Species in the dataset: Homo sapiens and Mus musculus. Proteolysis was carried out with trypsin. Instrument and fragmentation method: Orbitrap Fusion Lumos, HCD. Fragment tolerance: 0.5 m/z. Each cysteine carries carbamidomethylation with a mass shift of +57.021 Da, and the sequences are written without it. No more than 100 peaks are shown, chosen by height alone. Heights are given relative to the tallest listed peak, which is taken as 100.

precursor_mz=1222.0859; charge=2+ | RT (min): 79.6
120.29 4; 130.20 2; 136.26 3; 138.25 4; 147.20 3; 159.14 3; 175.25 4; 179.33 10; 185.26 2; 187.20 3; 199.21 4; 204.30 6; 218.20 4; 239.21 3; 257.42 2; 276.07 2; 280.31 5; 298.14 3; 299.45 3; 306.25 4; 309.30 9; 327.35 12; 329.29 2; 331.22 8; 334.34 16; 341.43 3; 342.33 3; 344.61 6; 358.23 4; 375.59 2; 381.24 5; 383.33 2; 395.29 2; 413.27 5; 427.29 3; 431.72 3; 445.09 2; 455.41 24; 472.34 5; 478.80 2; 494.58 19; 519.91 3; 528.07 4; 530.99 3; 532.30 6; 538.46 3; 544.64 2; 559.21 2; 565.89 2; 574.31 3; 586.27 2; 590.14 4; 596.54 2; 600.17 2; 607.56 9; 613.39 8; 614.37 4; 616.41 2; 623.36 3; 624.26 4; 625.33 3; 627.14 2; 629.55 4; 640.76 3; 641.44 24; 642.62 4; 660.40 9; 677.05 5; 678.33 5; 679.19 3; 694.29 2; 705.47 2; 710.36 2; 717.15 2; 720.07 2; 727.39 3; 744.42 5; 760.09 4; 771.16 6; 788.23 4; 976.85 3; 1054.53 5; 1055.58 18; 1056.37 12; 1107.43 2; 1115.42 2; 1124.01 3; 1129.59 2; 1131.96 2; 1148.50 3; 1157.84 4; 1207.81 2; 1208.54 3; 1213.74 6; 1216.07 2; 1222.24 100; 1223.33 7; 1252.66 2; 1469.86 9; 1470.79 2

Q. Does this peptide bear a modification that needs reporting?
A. No, none.

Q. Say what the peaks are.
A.
494.58: y4
1055.58: y18^2
334.34: b2
607.56: y5
660.40: b5
1469.86: y13
331.22: y3
532.30: b4
1054.53: b8-NH3
413.27: b3-H2O
306.25: a2
218.20: y2
136.26: immonium Y
159.14: immonium W
147.20: y1
130.20: y1-NH3

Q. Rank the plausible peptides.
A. FWPTQQWPAEDTDYAIYLAK
Reliability: near certain
Alternative assignments: none

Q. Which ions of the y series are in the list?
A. y1, y2, y3, y4, y5, y13 and y18.